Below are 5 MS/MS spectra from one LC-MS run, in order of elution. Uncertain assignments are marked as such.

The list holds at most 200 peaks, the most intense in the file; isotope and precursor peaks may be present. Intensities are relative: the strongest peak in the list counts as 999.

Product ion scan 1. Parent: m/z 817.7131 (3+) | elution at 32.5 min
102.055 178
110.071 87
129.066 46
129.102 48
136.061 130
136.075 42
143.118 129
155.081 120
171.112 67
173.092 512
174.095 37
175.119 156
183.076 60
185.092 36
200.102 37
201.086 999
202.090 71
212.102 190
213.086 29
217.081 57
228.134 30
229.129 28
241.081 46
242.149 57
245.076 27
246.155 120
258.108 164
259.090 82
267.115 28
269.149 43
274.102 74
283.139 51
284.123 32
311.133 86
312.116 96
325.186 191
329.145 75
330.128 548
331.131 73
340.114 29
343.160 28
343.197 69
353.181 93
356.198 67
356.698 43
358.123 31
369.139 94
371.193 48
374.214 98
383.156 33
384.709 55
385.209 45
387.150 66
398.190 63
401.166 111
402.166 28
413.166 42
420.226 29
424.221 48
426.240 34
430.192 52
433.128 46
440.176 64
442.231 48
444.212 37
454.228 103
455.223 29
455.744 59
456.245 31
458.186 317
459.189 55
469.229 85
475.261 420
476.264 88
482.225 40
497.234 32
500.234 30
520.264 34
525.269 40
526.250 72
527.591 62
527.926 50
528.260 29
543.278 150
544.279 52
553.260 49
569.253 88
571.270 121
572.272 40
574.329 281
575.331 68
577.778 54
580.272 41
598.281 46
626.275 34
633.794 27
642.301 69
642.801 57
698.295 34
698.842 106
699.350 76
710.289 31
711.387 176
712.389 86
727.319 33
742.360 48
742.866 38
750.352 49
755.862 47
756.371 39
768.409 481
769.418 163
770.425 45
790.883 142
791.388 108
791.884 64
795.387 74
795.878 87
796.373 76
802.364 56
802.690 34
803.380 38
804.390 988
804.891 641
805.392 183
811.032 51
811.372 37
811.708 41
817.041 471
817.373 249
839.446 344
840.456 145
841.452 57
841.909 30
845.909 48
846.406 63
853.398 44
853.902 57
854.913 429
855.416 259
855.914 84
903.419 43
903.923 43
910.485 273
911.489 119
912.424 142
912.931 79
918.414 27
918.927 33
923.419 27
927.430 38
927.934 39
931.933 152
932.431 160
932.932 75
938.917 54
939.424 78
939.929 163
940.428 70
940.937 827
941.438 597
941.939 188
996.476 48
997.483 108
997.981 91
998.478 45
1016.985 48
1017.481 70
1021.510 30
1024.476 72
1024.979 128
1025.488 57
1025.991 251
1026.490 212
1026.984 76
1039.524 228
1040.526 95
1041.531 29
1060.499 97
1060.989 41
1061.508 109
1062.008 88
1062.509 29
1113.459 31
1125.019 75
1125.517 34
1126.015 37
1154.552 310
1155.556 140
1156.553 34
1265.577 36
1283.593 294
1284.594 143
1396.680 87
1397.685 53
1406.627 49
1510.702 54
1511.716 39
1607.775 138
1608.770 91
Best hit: AEEAGIGDTPNQEDQAAGHVTQGR
Est. probability: 0.90
Fragment matches:
mz,ion
102.055,immonium E
110.071,immonium H
129.066,internal-AG
143.118,internal-GI-CO
171.112,internal-GI
173.092,a2
174.095,a2 13C
175.119,y1
183.076,b2-H2O
201.086,b2
202.090,b2 13C
312.116,b3-H2O
330.128,b3
331.131,b3 13C
371.193,internal-EAGI
383.156,b4-H2O
401.166,b4
402.166,b4 13C
440.176,b5-H2O
458.186,b5
459.189,b5 13C
543.278,y5-NH3
544.279,y5-NH3 13C
553.260,b6-H2O
571.270,b6
572.272,b6 13C
698.842,y13²⁺
755.862,y14²⁺
795.387,y15-H2O²⁺
795.878,y15-NH3²⁺
796.373,y15-NH3²⁺ 13C
804.390,y15²⁺
804.891,y15²⁺ 13C
805.392,y15²⁺ 13C2
845.909,y16-H2O²⁺
846.406,y16-NH3²⁺
854.913,y16²⁺
855.416,y16²⁺ 13C
855.914,y16²⁺ 13C2
903.419,y17-H2O²⁺
903.923,y17-H2O²⁺ 13C
912.424,y17²⁺
912.931,y17²⁺ 13C
923.419,b10-H2O
931.933,y18-H2O²⁺
932.431,y18-H2O²⁺ 13C
932.932,y18-H2O²⁺ 13C2
940.937,y18²⁺
941.438,y18²⁺ 13C
941.939,y18²⁺ 13C2
997.483,y19²⁺
997.981,y19²⁺ 13C
998.478,y19²⁺ 13C2
1016.985,y20-H2O²⁺
1017.481,y20-NH3²⁺
1025.991,y20²⁺
1026.490,y20²⁺ 13C
1026.984,y20²⁺ 13C2
1061.508,y21²⁺
1062.008,y21²⁺ 13C
1062.509,y21²⁺ 13C2
1396.680,y13
1397.685,y13 13C
1510.702,y14
1511.716,y14 13C
1607.775,y15
1608.770,y15 13C

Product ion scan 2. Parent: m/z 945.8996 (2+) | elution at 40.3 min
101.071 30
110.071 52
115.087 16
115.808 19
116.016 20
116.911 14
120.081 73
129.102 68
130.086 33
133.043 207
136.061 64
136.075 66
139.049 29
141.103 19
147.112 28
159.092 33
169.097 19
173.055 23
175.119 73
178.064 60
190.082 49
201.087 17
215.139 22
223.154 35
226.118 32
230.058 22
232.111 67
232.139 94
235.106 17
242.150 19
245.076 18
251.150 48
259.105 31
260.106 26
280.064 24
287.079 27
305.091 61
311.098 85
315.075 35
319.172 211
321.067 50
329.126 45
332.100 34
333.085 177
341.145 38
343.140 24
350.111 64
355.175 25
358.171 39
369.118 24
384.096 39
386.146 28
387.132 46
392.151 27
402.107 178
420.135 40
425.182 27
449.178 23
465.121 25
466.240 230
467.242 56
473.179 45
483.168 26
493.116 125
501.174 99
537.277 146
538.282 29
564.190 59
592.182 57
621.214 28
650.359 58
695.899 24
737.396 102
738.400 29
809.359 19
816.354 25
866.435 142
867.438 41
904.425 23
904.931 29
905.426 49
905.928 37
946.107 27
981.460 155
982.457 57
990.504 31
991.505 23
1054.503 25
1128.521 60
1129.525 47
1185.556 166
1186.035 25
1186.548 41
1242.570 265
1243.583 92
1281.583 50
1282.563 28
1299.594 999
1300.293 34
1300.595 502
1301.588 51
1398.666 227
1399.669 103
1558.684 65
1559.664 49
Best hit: N(deam)GC(cam)C(cam)VGGGFDESLAFSGR
Est. probability: 0.90
Fragment matches:
mz,ion
120.081,immonium F
133.043,immonium C(cam)
173.055,b2
175.119,y1
232.111,internal-C(cam)V-CO
232.139,y2
235.106,internal-FS
245.076,internal-DE
260.106,internal-C(cam)V
305.091,a3
315.075,b3-H2O
319.172,y3
321.067,internal-C(cam)C(cam)
333.085,b3
420.135,internal-C(cam)C(cam)V
465.121,a4
466.240,y4
467.242,y4 13C
493.116,b4
537.277,y5
538.282,y5 13C
564.190,a5
592.182,b5
650.359,y6
737.396,y7
738.400,y7 13C
866.435,y8
867.438,y8 13C
981.460,y9
982.457,y9 13C
1128.521,y10
1129.525,y10 13C
1185.556,y11
1242.570,y12
1243.583,y12 13C
1281.583,y13-H2O
1282.563,y13-NH3
1299.594,y13
1300.595,y13 13C
1301.588,y13 13C2
1398.666,y14
1399.669,y14 13C
1558.684,y15

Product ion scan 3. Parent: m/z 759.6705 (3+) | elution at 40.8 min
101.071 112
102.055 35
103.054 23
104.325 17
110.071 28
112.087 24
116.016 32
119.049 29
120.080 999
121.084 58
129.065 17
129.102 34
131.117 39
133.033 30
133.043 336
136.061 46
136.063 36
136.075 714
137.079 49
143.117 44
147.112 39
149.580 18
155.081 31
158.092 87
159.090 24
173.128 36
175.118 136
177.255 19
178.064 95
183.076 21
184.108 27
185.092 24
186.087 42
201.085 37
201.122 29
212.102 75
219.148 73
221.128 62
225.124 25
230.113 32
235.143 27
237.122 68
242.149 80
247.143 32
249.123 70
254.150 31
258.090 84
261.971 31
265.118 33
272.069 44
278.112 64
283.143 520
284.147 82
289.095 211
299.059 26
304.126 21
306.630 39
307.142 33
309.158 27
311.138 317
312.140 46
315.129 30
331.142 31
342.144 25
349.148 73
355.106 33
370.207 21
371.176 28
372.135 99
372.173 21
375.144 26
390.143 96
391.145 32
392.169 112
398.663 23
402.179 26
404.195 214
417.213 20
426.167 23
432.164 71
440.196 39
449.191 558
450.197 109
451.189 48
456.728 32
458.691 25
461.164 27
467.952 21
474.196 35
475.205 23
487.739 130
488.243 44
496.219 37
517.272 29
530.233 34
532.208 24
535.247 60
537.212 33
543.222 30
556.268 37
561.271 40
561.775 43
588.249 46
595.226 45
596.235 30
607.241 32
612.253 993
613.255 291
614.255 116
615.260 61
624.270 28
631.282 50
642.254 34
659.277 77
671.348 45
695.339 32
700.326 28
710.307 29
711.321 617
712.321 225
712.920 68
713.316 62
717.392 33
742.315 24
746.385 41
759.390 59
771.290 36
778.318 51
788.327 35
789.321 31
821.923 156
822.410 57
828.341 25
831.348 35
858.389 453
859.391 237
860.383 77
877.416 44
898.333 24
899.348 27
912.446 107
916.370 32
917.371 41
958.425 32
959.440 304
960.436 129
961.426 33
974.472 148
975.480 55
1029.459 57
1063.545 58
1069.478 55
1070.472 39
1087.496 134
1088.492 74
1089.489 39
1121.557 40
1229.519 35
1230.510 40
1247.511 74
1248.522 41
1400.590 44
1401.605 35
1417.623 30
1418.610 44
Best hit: TYSAGC(cam)GVC(cam)TVFPC(cam)LSIPC(cam)K
Est. probability: 0.35
Alternatives: another sequence or form, probability 0.65
Fragment matches:
mz,ion
120.080,immonium F
121.084,immonium F 13C
129.102,y1-H2O
133.043,immonium C(cam)
136.075,immonium Y
137.079,immonium Y 13C
147.112,y1
237.122,a2
265.118,b2
289.095,internal-AGC(cam)
307.142,y2
371.176,internal-PC(cam)L
404.195,y3
487.739,y8²⁺
488.243,y8²⁺ 13C
517.272,y4
561.271,y9²⁺
561.775,y9²⁺ 13C
717.392,y6
778.318,b8-H2O
860.383,y7-NH3
877.416,y7
974.472,y8
975.480,y8 13C
1121.557,y9
1400.590,b13

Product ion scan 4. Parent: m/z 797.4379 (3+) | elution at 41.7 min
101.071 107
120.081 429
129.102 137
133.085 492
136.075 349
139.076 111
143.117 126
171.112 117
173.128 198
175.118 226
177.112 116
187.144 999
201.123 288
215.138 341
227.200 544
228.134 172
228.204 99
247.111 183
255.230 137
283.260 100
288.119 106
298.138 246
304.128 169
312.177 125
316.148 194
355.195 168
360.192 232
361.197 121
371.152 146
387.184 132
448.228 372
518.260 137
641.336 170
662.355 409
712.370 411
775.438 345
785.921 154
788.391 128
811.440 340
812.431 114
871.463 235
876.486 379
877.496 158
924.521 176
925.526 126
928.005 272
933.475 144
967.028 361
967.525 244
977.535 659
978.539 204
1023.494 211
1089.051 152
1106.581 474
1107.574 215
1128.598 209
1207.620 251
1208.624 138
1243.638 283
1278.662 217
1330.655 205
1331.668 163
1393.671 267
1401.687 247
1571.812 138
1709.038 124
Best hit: TIYSAIGIGLASN(deam)GFIVATVEHR
Est. probability: 0.90
Fragment matches:
mz,ion
120.081,immonium F
136.075,immonium Y
143.117,internal-IG-CO
171.112,internal-IG
173.128,internal-TV-CO
175.118,y1
187.144,a2
201.123,internal-TV
215.138,b2
228.134,internal-GIG
312.177,y2
360.192,b3-H2O
361.197,b3-H2O 13C
387.184,internal-LASN(deam)
518.260,b5-H2O
641.336,y5
712.370,y6
811.440,y7
871.463,y17²⁺
876.486,b9
877.496,b9 13C
924.521,y8
925.526,y8 13C
928.005,y18²⁺
1243.638,y11
1571.812,y15

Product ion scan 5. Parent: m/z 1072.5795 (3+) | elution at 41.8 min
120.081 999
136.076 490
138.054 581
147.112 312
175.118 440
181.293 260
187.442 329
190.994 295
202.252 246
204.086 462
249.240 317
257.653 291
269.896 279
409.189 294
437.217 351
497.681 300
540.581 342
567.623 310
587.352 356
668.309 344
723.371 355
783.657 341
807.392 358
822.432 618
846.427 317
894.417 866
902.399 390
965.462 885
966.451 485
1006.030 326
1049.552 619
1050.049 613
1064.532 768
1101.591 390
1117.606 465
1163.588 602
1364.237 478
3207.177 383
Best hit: M(ox)AILGLGSSIGTPPGGITAEVLVVASFDELQR picked at isotope +1
Est. probability: 0.90
Fragment matches:
mz,ion
120.081,immonium F
175.118,y1
807.392,y6
846.427,b9
894.417,y7
965.462,y8
1049.552,y20²⁺
1050.049,y20²⁺ 13C
1064.532,y9
1117.606,b12
1163.588,y10

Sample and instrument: Proteins were subjected to digestion with trypsin. The instrument was Q Exactive.